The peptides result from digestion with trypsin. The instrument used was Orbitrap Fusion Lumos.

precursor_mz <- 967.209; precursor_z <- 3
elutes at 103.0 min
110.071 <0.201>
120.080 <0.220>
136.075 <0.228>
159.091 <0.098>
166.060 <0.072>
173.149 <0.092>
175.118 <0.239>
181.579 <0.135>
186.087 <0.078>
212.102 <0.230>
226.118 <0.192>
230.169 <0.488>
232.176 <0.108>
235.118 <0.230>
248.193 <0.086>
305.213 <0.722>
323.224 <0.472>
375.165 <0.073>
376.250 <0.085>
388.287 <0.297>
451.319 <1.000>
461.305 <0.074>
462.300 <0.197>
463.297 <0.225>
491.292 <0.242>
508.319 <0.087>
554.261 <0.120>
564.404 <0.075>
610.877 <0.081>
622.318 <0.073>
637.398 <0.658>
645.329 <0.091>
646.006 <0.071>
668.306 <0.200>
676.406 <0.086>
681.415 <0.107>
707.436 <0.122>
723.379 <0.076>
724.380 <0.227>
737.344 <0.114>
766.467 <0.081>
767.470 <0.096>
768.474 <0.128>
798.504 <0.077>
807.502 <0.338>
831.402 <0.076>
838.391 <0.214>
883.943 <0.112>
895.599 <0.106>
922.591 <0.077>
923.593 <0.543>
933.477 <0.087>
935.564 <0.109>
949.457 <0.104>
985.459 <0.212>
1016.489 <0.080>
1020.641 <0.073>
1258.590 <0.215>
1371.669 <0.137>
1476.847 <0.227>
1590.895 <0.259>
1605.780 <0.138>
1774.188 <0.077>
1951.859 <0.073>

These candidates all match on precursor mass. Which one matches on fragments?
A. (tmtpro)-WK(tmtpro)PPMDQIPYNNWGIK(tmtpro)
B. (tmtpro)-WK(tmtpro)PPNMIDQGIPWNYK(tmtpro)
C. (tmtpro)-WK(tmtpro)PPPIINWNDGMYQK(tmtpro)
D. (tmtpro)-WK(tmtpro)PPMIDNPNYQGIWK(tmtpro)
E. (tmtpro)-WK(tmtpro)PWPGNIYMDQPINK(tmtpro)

Choice D, (tmtpro)-WK(tmtpro)PPMIDNPNYQGIWK(tmtpro). The counts of b and y ions that match are 7 for A, 6 for B, 5 for C, 11 for D and 5 for E.

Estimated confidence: very high
Identified fragments:
imm. Y: 136.075
imm. W: 159.091
cleaved tag: 305.213
internal PNY: 375.165
y1: 451.319
b2^2+: 462.300
a1: 463.297
b1: 491.292
internal PPMID: 554.261
y2: 637.398
internal PPMIDN: 668.306
b6^2+: 681.415
y4: 807.502
a2: 895.599
b2: 923.593
y5: 935.564
b3: 1020.641
b7: 1476.847
b8: 1590.895